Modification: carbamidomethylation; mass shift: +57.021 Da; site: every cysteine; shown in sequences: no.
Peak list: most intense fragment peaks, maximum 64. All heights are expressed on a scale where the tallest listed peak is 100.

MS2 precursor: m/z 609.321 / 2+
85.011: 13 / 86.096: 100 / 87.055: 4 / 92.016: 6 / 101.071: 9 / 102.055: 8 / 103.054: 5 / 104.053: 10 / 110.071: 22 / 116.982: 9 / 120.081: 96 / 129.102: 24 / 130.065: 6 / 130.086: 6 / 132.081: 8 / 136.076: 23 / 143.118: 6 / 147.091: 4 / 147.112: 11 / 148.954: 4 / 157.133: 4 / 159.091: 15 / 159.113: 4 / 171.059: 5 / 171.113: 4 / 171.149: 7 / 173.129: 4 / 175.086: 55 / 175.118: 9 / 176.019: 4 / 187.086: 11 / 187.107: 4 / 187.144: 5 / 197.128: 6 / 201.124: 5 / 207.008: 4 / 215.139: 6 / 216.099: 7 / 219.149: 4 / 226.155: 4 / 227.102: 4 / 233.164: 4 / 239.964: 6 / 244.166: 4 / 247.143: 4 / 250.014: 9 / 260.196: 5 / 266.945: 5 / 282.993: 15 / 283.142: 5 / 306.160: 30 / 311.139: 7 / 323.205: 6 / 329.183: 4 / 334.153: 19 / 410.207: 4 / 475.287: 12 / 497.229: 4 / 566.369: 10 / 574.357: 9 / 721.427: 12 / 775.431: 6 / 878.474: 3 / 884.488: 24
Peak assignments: 147.112 (y1) | 260.196 (y2) | 475.287 (y4) | 574.357 (y5) | 721.427 (y6) | 884.488 (y7) | 334.153 (b2) | 129.102 (y1-H2O) | 130.086 (y1-NH3) | 306.160 (a2) | 159.113 (internal VS-CO) | 187.107 (internal VS) | 216.099 (internal SQ) | 219.149 (internal FV-CO) | 247.143 (internal FV) | 283.142 (internal YF-CO) | 311.139 (internal YF) | 329.183 (internal SQL) | 410.207 (internal YFV) | 86.096 (imm. L/I) | 101.071 (imm. Q) | 120.081 (imm. F) | 136.076 (imm. Y) | 159.091 (imm. W)
Peptide: FWYFVSQLK 99%
Matched intensity: 58%
Bonds covered: 6 of 8
Taxon: Homo sapiens

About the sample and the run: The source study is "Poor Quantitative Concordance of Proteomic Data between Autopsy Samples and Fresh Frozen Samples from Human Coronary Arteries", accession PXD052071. The sample derives from Homo sapiens. Conditions of this sample: material: left anterior descending coronary artery, distal segment. Proteolysis was carried out with trypsin. MS2 spectra: HCD, acquired on Q Exactive HF.